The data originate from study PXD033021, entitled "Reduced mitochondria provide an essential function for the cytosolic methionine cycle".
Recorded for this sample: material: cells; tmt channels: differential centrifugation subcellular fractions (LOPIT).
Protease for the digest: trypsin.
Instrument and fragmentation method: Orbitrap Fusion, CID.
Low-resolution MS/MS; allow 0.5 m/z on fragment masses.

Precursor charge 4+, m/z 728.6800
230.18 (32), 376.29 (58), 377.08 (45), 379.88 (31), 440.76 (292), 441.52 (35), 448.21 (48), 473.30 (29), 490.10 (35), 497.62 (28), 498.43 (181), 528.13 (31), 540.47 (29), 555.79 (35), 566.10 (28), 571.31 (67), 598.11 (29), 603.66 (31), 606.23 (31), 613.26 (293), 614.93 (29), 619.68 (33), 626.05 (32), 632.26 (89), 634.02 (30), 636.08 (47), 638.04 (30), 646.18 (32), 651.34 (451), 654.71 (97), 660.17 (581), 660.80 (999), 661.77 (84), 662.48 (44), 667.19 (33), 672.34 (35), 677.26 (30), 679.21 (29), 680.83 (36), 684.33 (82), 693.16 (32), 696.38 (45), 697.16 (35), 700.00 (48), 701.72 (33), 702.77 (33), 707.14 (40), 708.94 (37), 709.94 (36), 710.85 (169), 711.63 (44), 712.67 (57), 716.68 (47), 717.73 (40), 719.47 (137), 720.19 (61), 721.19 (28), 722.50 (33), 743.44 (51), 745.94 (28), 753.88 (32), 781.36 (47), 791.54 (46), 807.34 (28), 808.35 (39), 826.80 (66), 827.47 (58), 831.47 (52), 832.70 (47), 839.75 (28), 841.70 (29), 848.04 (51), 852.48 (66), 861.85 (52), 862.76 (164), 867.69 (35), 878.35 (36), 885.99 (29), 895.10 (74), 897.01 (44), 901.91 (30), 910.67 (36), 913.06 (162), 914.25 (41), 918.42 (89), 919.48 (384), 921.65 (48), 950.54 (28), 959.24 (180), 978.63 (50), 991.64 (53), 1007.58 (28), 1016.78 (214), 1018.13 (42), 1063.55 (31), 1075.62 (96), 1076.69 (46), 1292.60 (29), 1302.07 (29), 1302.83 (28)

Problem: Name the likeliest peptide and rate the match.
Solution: (+229.16)-VIELFEDIAANK(+229.16)DDFK(+229.16)K(+229.16)
ID confidence: 0.99
Alternatives: none found

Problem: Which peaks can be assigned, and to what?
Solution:
m/z 376.29: y1
m/z 440.76: y3^2
m/z 498.43: y4^2
m/z 862.76: y9^2
m/z 919.48: y10^2
m/z 613.26: y10^3
m/z 651.34: y11^3
m/z 571.31: b3
m/z 684.33: b4
m/z 831.47: b5
m/z 1075.62: b7
m/z 959.24: b13^2
m/z 1016.78: b14^2
m/z 1076.69: b7 13C

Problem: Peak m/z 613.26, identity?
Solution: m/z 613.26 is due to y10^3, that is, the last 10 residues (IAANKDDFKK), charge 3+.

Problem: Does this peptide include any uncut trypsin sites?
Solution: 2 found, after K12 and K16.

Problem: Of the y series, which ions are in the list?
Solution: y1, y3, y4, y9, y10 and y11.

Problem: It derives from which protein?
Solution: Heat shock cognate protein 80 (PAPYR_10230, A0ABQ8UAM0), residues 397 to 413 (other genes whose proteins hold it: 1).